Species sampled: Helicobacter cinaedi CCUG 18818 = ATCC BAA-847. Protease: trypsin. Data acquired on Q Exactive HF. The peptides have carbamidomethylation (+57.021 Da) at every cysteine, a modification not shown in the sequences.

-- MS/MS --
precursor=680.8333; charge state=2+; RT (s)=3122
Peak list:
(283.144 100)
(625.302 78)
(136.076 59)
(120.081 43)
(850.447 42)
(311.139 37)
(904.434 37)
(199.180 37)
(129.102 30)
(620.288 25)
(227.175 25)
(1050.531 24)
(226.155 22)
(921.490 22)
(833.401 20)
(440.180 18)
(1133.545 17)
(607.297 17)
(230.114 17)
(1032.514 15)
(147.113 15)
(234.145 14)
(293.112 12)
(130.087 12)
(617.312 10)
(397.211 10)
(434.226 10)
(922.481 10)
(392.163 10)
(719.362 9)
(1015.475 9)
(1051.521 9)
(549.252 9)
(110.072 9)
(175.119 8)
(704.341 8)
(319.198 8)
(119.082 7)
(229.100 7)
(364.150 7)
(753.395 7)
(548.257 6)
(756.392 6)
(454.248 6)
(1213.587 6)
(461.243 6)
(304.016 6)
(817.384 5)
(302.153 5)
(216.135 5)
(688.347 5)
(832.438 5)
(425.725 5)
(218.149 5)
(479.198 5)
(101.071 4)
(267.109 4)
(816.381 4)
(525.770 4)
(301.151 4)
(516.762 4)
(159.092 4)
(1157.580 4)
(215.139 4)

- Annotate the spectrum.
  y1 +K 147.113 | y2 +S 234.145 | y3 +Y 397.211 | y5 +PM 625.302 | y6 +K 753.395 | y7 +P 850.447 | y7^2 425.725 | y8 +A 921.490 | y8^2 461.243 | y9 +E 1050.531 | y9^2 525.770 | y10 +Y 1213.587 | y10^2 607.297 | b2 +FY 311.139 | b3 +E 440.180 | y1-H2O 129.102 | y1-NH3 130.087 | y2-H2O 216.135 | y7-H2O 832.438 | y9-H2O 1032.514 | y9-H2O^2 516.762 | b7-NH3 816.381 | a2 283.144 | int(PK) 226.155 | int(PM) 229.100 | int(YE) 293.112 | int(YEA) 364.150 | int(PMY) 392.163 | int(PKPM) 454.248 | int(PMYS) 479.198 | int(PKPMY) 617.312 | int(PKPMYS) 704.341 | imm F 120.081 | imm Y 136.076

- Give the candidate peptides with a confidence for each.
    FYEAPKPMYSK	almost certain, 99%

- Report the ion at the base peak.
  At m/z 283.144 the ion is a2, which denotes the first 2 residues (FY), charge 1+, minus CO.

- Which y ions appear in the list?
  y1, y2, y3, y5, y6, y7, y8, y9 and y10.

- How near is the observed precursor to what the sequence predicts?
  The theoretical value, m/z 680.8339, yields a relative error of -0.9 ppm.